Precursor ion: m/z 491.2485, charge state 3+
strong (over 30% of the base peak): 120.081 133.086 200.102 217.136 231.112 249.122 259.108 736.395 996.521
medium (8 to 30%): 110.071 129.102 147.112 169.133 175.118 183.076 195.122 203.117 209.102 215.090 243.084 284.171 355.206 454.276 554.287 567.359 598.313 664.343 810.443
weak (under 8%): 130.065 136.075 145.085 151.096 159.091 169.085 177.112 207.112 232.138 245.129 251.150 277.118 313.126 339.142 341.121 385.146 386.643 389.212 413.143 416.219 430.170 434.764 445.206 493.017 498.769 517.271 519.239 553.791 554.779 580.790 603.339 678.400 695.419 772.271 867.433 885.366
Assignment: [Acetyl]-SFAQWDQLVAHK
Confidence: confident
Mods: acetylation on the N-terminus
Formula: C68H98N18O19
Precursor error: -1.3 ppm
Bonds covered: 9 of 11
Protein's organism: Homo sapiens
Residues the ladder does not order: S1-F2, A3-Q4
Matched peaks: y(1) (147.11); y(2) (284.17); y(3) (355.21); y(4) (454.28); y(5) (567.36); y(6) (695.42); y(7) (810.44); y(8) (996.52); y(8)++ (498.77); y(10)++ (598.31); b(2) (277.12); y(1)-H2O (129.10); y(6)-NH3 (678.40); y(9)-H2O++ (553.79); y(9)-NH3++ (554.29); b(2)-H2O (259.11); a(2) (249.12); QWD internal (430.17); imm H (110.07); imm F (120.08); imm W (159.09)

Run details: Source species: Homo sapiens. Enzymatic digestion was performed using trypsin. Fragmentation | HCD.